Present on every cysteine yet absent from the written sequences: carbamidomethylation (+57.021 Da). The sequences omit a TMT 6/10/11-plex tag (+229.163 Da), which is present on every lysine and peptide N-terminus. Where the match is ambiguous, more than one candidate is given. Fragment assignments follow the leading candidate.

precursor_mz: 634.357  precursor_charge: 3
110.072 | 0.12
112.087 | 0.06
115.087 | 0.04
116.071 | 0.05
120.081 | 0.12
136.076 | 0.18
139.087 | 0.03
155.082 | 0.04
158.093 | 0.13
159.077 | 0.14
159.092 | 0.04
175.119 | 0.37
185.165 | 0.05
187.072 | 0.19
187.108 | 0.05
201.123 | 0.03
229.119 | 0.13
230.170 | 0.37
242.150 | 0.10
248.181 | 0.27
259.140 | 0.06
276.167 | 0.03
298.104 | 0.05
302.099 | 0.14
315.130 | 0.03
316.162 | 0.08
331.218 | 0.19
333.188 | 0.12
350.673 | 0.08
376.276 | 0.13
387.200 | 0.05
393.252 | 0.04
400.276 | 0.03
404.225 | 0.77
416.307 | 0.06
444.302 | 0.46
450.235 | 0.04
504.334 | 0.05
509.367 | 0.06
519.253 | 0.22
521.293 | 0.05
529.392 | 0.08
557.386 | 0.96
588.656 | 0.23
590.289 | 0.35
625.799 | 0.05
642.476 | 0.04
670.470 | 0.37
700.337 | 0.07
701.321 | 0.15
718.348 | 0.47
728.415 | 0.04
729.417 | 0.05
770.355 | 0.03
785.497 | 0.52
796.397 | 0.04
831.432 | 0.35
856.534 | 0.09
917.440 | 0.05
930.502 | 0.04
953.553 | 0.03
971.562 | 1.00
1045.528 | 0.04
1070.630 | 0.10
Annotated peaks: 175.119 (y1); 276.167 (y2); 333.188 (y3); 404.225 (y4); 519.253 (y5); 590.289 (y6); 718.348 (y7); 831.432 (y8); 930.502 (y9); 1045.528 (y10); 331.218 (b1); 444.302 (b2); 557.386 (b3); 670.470 (b4); 785.497 (b5); 856.534 (b6); 971.562 (b7); 1070.630 (b8); 158.093 (y1-NH3); 259.140 (y2-NH3); 316.162 (y3-NH3); 387.200 (y4-NH3); 700.337 (y7-H2O); 701.321 (y7-NH3); 350.673 (y7-H2O++); 953.553 (b7-H2O); 416.307 (a2); 529.392 (a3); 642.476 (a4); 159.077 (internal GT); 187.072 (internal DA); 201.123 (internal ID-CO); 229.119 (internal ID); 242.150 (internal LQ); 302.099 (internal DAD); 315.130 (internal QAD); 112.087 (imm(R-NH3)); 230.170 (intact tag)
Putative IDs:
1. TLLIDADVLQADAGTR, 99%
PTMs: only the fixed ones | Elemental formula: C79[13C]4H142N21[15N]O28 | Explained intensity: 81% | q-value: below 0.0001 | Precursor neutral mass: 1900.049 Da | Stretches of unproven order: none

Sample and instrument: The sample comes from Synechococcus elongatus PCC 7942 = FACHB-805. Sample conditions: strain: PCC 7942; method: TMT labelling, nanoLC-MS/MS Q Exactive HF-X, HCD DDA; mixed conditions: uninduced, 2 h induced, 4 h induced degron system (3 replicates each). Digestion of the proteins employed trypsin.